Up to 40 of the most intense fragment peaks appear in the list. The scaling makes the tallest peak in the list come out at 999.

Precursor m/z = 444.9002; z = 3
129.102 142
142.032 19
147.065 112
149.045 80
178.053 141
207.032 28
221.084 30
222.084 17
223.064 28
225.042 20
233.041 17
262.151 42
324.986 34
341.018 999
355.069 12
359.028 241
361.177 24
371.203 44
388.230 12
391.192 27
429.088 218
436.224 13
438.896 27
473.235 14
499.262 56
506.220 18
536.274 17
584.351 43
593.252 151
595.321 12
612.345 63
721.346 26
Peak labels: y5 at 593.25, b5 at 612.35, b4 at 499.26, b3 at 371.20, a5 at 584.35, y2 at 262.15, p-H2O(3+) at 438.90, y3 at 391.19, y6 at 721.35, y6(2+) at 361.18, y4 at 506.22, b9(2+) at 536.27, y8-NH3(2+) at 473.24, b5-NH3 at 595.32
Possible peptides:
  RVDQLKSDQ[+0.9840]SR 99%
PTMs: deamidation on Q9
Calculated monoisotopic mass: 1331.6793 Da
Precursor error: -0.4 ppm
Explained intensity: 21%
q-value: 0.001
Precursor neutral mass: 1331.679 Da

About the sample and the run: The sample: material: biological traces on historical clothing; extract: SDS-PAGE single band, trypsin digest. The protease used was trypsin. Instrument: Orbitrap Astral.